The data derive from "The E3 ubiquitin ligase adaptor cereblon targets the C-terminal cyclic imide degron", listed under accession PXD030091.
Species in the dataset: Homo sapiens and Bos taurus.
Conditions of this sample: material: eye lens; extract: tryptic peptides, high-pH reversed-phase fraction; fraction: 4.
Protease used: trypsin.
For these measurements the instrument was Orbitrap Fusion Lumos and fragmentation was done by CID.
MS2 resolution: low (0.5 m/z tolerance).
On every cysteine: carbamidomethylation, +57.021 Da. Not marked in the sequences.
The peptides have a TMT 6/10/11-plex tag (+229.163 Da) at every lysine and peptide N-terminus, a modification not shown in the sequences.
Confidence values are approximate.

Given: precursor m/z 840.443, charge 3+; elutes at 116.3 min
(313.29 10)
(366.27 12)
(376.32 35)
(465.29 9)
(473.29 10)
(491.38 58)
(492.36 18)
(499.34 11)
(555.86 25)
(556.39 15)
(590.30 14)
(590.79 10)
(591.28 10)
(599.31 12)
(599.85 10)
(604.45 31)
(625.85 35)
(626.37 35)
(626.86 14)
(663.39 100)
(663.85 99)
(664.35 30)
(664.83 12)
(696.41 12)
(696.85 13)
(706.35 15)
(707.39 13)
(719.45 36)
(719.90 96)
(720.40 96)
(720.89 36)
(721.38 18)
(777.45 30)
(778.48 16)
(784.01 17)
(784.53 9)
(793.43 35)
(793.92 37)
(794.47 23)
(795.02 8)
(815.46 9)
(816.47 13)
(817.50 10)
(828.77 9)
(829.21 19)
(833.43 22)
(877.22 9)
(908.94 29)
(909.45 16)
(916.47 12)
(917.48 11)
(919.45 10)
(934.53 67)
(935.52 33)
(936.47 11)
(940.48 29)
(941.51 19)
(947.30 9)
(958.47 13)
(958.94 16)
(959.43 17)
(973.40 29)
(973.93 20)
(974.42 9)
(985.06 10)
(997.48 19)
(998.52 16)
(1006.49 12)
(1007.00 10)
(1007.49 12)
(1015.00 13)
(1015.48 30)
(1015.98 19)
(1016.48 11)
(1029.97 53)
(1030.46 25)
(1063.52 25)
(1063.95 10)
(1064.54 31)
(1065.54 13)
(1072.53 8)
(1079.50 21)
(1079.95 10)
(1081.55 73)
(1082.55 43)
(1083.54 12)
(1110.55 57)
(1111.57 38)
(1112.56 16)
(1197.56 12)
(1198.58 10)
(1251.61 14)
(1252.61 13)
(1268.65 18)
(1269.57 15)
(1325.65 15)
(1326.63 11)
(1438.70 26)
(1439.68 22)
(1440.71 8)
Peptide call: ANNTFYGLSAGIFTNDIDK
Estimated probability: 0.99
Close rivals: none found
Mods: only the fixed ones | Elemental formula: C108[13C]8H177N25[15N]2O35 | Theoretical neutral mass: 2518.3109 Da | Explained intensity: 47% | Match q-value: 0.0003 | Protein: Aldehyde dehydrogenase 1A1 (ALDH1A1, P48644) | Position in protein: 421-439 | Organism: Bos taurus | Order not fixed by the main ion series: A1-F5, L8-S9
Identified fragments:
b11²⁺: 663.39
b12²⁺: 719.90
y7: 1081.55
y6: 934.53
y2: 491.38
b8 or y18²⁺: 1110.55
y7 iso1: 1082.55
y4: 719.45
y1: 376.32
b13²⁺: 793.43
y9²⁺: 626.37
y6 iso1: 935.52
y3: 604.45
b17²⁺: 1015.48
b5: 777.45
b6: 940.48
b12: 1438.70
b18-H2O²⁺ or y7-H2O: 1063.52
b12 iso1: 1439.68
y5: 833.43
b7: 997.48
b6 iso1: 941.51
b10: 1268.65
y2 iso1: 492.36
b5 iso1: 778.48
b10 iso1: 1269.57
b11: 1325.65
b16²⁺: 958.47
y5-NH3: 816.47
b9: 1197.56
b9²⁺: 599.31
b11 iso1: 1326.63
y2-H2O: 473.29
b9 iso1: 1198.58
y5-H2O: 815.46
b18²⁺: 1072.53